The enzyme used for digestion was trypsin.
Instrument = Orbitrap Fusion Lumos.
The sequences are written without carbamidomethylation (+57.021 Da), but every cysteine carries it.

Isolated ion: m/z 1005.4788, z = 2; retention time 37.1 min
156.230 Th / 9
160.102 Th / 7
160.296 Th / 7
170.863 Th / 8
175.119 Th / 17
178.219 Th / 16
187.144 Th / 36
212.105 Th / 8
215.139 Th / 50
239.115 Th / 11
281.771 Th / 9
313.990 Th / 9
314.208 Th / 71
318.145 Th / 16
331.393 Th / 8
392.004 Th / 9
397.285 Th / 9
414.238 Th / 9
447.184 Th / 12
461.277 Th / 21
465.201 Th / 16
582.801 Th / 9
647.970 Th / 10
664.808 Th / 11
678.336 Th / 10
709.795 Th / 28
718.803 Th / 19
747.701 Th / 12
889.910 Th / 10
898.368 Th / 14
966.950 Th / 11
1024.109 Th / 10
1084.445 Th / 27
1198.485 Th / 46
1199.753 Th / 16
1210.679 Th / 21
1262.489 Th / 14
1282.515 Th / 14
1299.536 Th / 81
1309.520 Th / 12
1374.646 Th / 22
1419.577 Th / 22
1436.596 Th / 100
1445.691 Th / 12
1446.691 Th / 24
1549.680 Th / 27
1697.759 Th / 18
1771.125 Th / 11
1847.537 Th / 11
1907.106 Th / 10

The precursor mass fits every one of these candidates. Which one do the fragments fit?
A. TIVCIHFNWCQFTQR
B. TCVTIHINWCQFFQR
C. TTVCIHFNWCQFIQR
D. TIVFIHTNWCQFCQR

Candidate D, TIVFIHTNWCQFCQR. Series b and y, matched ions: 3 for A, 1 for B, 1 for C and 11 for D.

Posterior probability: 99%
Fragment ions:
m/z 175.119: y1
m/z 898.368: y6
m/z 1084.445: y7
m/z 1198.485: y8
m/z 1299.536: y9
m/z 1436.596: y10
m/z 718.803: y10++
m/z 1549.680: y11
m/z 215.139: b2
m/z 314.208: b3
m/z 461.277: b4
m/z 1282.515: y9-NH3
m/z 1419.577: y10-NH3
m/z 709.795: y10-H2O++
m/z 187.144: a2
m/z 239.115: int. HT